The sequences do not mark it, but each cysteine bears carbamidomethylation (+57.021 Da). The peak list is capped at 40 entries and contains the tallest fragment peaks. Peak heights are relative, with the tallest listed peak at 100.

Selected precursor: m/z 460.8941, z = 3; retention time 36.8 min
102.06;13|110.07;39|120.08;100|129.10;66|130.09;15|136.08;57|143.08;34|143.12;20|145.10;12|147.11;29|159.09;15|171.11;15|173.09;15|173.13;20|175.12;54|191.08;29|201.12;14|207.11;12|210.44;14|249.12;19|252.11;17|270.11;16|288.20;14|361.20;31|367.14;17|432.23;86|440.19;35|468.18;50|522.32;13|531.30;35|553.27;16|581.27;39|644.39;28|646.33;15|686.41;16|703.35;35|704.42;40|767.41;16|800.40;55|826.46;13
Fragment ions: 110.07 -> immonium H | 159.09 -> immonium W | 175.12 -> y1 | 270.11 -> internal PGD | 361.20 -> y2 | 367.14 -> internal DNH | 432.23 -> y3 | 440.19 -> a4 | 468.18 -> b4 | 531.30 -> y4 | 553.27 -> a5 | 581.27 -> b5 | 646.33 -> y5 | 703.35 -> y6 | 800.40 -> y7
Putative IDs: {"TDNHIPGDVAWR": "almost certain, 99%"}
Mods: none; Share of listed intensity explained: 46%; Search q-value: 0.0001; Order not fixed by the main ion series: T1-H4

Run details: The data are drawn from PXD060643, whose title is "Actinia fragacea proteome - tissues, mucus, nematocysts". Sample source (organism): Actinia fragacea. Experimental condition: material: nematocysts; extract: SDT buffer protein extract, trypsin digest. The proteins had been digested by trypsin. What were the spectra measured on? Q Exactive HF.